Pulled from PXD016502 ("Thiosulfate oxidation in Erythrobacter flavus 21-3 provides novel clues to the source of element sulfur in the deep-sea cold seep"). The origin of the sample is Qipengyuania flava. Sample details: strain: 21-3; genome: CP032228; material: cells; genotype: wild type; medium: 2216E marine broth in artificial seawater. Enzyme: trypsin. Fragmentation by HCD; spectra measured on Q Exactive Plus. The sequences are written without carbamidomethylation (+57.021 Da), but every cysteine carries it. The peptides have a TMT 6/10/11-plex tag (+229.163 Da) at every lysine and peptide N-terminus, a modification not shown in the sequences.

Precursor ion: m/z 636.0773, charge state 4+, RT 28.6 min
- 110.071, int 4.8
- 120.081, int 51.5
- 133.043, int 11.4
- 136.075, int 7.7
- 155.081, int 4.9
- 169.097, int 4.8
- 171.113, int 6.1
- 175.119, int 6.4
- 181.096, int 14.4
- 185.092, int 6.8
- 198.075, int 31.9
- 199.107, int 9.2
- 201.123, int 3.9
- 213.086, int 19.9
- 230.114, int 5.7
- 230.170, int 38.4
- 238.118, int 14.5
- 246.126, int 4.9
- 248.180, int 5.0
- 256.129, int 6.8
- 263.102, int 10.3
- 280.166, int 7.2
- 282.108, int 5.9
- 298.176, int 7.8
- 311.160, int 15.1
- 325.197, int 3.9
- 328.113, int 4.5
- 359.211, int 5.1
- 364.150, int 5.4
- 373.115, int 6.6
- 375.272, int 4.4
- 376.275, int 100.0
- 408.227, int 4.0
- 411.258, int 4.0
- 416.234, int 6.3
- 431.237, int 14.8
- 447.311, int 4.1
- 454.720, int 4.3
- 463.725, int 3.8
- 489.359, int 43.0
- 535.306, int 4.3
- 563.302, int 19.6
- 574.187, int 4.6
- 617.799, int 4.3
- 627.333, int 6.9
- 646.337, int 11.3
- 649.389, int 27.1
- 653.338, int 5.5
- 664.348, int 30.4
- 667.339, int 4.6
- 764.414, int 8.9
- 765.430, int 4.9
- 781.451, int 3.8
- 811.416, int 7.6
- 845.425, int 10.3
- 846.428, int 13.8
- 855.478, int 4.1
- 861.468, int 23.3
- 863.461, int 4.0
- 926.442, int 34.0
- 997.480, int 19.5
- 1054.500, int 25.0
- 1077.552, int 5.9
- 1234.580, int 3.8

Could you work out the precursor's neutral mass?
First m/z − 1.00728, then × 4: 2540.280 Da.

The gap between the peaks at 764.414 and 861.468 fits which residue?
Difference 97.054, in line with proline (P) (residue mass 97.053).

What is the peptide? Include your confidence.
- EGFTFDAGPTVITDPDCLK	0.99

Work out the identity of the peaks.
376.275 is y1, 489.359 is y2, 649.389 is y3, 325.197 is y3++, 764.414 is y4, 861.468 is y5, 431.237 is y5++, 359.211 is b1, 416.234 is b2, 563.302 is b3, 664.348 is b4, 811.416 is b5, 926.442 is b6, 997.480 is b7, 1054.500 is b8, 646.337 is b4-H2O, 1234.580 is b10-H2O, 535.306 is a3, 155.081 is internal-GP, 171.113 is internal-PT-CO, 181.096 is internal-PT-H2O, 185.092 is internal-DP-CO, 199.107 is internal-PT, 201.123 is internal-TV, 213.086 is internal-DP, 238.118 is internal-GPT-H2O, 256.129 is internal-GPT, 263.102 is internal-FD, 280.166 is internal-PTV-H2O, 298.176 is internal-PTV, 328.113 is internal-DPD, 364.150 is internal-TFD, 373.115 is internal-PDC, 411.258 is internal-PTVI, 627.333 is internal-PTVITD, 120.081 is F immonium, 133.043 is C(cam) immonium, 230.170 is cleaved tag